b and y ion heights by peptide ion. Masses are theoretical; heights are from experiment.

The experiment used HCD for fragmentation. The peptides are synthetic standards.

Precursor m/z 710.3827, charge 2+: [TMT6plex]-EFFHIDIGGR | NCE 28
175.119 6 y1
289.162 4 y3
359.213 14 b1
402.246 100 y4
506.281 8 b2
509.763 12 b6²⁺
517.273 6 y5
566.305 4 b7²⁺
594.816 3 b8²⁺
630.357 5 y6
653.350 10 b3
767.416 8 y7
790.409 11 b4
903.493 6 b5
914.484 8 y8
1018.520 65 b6
1061.553 10 y9
1131.604 3 b7
1245.646 2 b9

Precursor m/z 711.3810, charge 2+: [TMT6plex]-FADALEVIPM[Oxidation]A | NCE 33
237.090 11 y2
334.143 100 y3
377.239 1 b1
447.227 3 y4
448.276 1 b2
563.303 8 b3
634.340 7 b4
747.424 8 b5
876.466 34 b6
975.535 42 b7
1088.619 23 b8

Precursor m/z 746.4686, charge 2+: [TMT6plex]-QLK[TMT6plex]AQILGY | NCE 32
182.081 2 y1
239.103 2 y2
352.187 2 y3
358.229 8 b1
450.308 7 b4²⁺
471.313 5 b2
514.337 82 b5²⁺
570.879 100 b6²⁺
627.421 92 b7²⁺
655.932 38 b8²⁺
828.571 3 b3
899.608 3 b4
1021.624 5 y7
1027.666 6 b5
1134.708 6 y8
1140.750 3 b6

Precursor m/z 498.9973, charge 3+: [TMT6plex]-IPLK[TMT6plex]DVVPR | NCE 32
175.119 7 y1
272.172 7 y2
343.254 36 b1
470.309 43 y4
513.342 79 b5²⁺
562.876 21 b6²⁺
576.869 100 y8²⁺
612.410 36 b7²⁺

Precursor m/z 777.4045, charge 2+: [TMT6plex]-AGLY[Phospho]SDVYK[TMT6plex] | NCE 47
301.207 78 b1
358.229 100 b2
376.276 69 y1
471.313 55 b3
539.339 43 y2
638.407 26 y3
714.343 9 b4
753.434 7 y4
801.375 4 b5
840.466 8 y5
916.401 39 b6
1015.470 3 b7

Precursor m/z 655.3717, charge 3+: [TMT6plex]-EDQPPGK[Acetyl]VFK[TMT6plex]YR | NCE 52
175.119 29 y1
338.182 8 y2
359.213 32 b1
474.240 100 b2
602.298 29 b3
633.382 2 y8²⁺
695.440 1 y3
699.351 3 b4
842.509 2 y4
853.425 2 b6
941.577 2 y5
1168.704 2 y7
1265.757 3 y8
1362.810 1 y9

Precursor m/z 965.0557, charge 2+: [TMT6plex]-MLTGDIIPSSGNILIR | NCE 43
175.119 49 y1
288.203 7 y2
361.211 91 b1
401.287 7 y3
474.295 33 b2
514.371 6 y4
575.342 12 b3
628.414 2 y5
632.364 6 b4
649.377 2 y12²⁺
685.436 5 y6
747.391 100 b5
772.468 5 y7
859.500 6 y8
860.475 34 b6
973.559 25 b7
1069.636 8 y10
1070.612 3 b8
1182.720 26 y11
1297.747 2 y12
1354.769 7 y13
1415.740 2 b12
1455.817 7 y14
1568.901 4 y15

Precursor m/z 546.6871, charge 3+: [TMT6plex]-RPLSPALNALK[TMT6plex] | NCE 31
193.639 2 b1²⁺
245.184 3 y2²⁺
280.702 1 y3²⁺
298.708 3 b3²⁺
337.724 3 y4²⁺
342.224 17 b4²⁺
376.276 71 y1
386.271 6 b1
390.750 4 b5²⁺
394.266 2 y5²⁺
426.269 48 b6²⁺
478.311 6 y7²⁺
482.811 70 b7²⁺
489.360 79 y2
539.832 100 b8²⁺
560.397 54 y3
575.351 73 b9²⁺
626.895 1 y10²⁺
631.893 20 b10²⁺
674.440 68 y4
683.440 5 b4
787.524 13 y5
851.530 25 b6
858.561 5 y6
955.614 9 y7
964.614 15 b7
1042.646 1 y8
1078.657 5 b8
1149.694 4 b9

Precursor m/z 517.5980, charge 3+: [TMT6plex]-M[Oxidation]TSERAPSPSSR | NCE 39
175.119 62 y1
223.622 5 y4²⁺
262.151 4 y2
315.664 12 y6²⁺
349.183 3 y3
377.206 2 b1
425.718 6 b5²⁺
429.233 33 y8²⁺
446.236 39 y4
461.237 2 b6²⁺
478.253 4 b2
493.754 9 y9²⁺
533.268 20 y5
537.270 96 y10²⁺
553.279 8 b8²⁺
565.285 4 b3
587.794 29 y11²⁺
630.321 100 y6
645.321 2 b10²⁺
694.328 4 b4
701.358 41 y7

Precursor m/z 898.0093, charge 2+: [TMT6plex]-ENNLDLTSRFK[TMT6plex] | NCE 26
359.213 18 b1
376.276 18 y1
473.256 5 b2
490.808 16 y6²⁺
523.344 7 y2
587.299 9 b3
636.841 11 b9²⁺
700.383 11 b4
718.907 33 y10²⁺
766.477 8 y4
815.410 100 b5
980.609 96 y6
1095.636 18 y7
1208.720 11 y8
1272.675 12 b9
1436.806 13 y10

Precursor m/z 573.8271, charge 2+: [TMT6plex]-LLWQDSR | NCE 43
175.119 26 y1
262.151 100 y2
343.254 48 b1
377.178 3 y3
456.338 36 b2
505.237 2 y4
642.418 7 b3
691.316 4 y5
770.476 2 b4
804.400 4 y6
885.503 4 b5

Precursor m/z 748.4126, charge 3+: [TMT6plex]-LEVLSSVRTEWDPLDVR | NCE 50
175.119 61 y1
195.111 2 y3²⁺
274.187 100 y2
343.254 17 b1
389.214 2 y3
472.297 36 b2
571.365 22 b3
599.351 19 y5
672.390 2 b10²⁺
684.449 9 b4
771.481 6 b5
822.943 1 b12²⁺
858.513 4 b6
957.582 1 b7

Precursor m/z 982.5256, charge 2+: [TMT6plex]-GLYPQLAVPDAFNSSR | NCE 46
175.119 22 y1
262.151 6 y2
287.192 100 b1
349.183 4 y3
400.276 65 b2
447.209 1 y8²⁺
463.226 3 y4
563.339 45 b3
610.294 3 y5
660.392 2 b4
681.331 35 y6
788.450 16 b5
796.358 1 y7
893.411 7 y8
901.534 4 b6
972.572 2 b7
992.480 2 y9
1063.517 2 y10
1176.601 1 y11
1401.712 1 y13

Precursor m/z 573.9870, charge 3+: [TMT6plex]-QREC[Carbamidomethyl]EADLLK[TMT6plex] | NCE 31
245.184 1 y2²⁺
257.669 2 b2²⁺
322.190 5 b3²⁺
358.229 1 b1
376.276 35 y1
402.205 2 b4²⁺
466.727 14 b5²⁺
489.360 33 y2
502.245 8 b6²⁺
559.759 100 b7²⁺
602.444 48 y3
616.301 18 b8²⁺
643.372 1 b3
672.843 11 b9²⁺
681.866 7 y9²⁺
717.471 13 y4
788.508 11 y5
917.551 2 y6
932.446 1 b5
1003.483 1 b6
1077.581 2 y7
1118.510 7 b7
1206.624 1 y8
1231.594 3 b8
1344.678 2 b9